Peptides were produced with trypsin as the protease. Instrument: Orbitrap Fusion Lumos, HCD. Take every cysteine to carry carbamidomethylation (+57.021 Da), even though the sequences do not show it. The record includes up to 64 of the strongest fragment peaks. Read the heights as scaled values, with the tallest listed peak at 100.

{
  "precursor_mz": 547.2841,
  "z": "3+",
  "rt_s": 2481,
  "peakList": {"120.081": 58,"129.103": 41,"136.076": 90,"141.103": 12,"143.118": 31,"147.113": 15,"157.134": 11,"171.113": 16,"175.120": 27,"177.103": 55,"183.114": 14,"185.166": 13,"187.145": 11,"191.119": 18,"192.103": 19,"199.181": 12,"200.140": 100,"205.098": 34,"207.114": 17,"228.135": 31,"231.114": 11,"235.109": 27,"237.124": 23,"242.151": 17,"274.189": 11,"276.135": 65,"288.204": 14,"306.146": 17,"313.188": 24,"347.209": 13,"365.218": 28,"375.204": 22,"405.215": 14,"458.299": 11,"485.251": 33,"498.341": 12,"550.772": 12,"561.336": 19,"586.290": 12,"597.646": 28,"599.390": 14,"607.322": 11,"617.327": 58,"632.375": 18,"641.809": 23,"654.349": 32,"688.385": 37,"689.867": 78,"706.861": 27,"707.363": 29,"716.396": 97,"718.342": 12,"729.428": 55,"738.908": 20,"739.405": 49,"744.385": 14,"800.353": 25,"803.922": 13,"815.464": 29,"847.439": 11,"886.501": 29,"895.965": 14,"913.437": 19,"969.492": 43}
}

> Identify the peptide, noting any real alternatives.
  NIIQAMPQHGFEVR [0.99]

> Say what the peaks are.
  120.081 Imm-F
  175.120 y1
  200.140 a2
  228.135 b2
  274.189 y2
  313.188 internal-IQA
  485.251 y8++
  550.772 y9++
  586.290 y10++
  607.322 y5
  641.809 y11-NH3++
  706.861 y12++
  707.363 y12++ 13C
  744.385 y6
  969.492 y8
Probably mixed in: GFAVVAEEIR (2+, m/z 545.80): b2 205.098, b3 276.135, y2 288.204, b4 375.204, y5 617.327, y6 716.396, y7 815.464, y8 886.501